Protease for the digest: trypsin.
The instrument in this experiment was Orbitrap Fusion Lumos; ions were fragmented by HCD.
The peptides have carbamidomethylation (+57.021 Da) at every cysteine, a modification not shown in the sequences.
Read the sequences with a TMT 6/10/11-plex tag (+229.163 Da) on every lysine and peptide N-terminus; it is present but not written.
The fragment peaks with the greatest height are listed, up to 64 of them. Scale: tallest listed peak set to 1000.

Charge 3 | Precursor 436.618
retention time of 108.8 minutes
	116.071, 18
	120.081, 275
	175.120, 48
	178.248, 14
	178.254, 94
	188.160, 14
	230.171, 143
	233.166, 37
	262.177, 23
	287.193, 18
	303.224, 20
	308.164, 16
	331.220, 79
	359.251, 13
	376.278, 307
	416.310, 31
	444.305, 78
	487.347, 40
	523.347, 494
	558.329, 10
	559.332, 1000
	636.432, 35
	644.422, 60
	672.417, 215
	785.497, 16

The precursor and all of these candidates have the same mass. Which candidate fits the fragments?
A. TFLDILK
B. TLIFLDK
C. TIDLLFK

Answer: C
Counting the matched b and y ions gives 2 for A, 3 for B and 9 for C.

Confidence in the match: 99%
Peaks accounted for: 120.08: imm(F); 230.17: cleaved tag; 262.18: y2++; 303.22: a1+; 331.22: b1+; 359.25: y1-NH3+; 376.28: y1+; 416.31: a2+; 444.31: b2+; 523.35: y2+; 559.33: b3+; 636.43: y3+; 644.42: a4+; 672.42: b4+; 785.50: b5+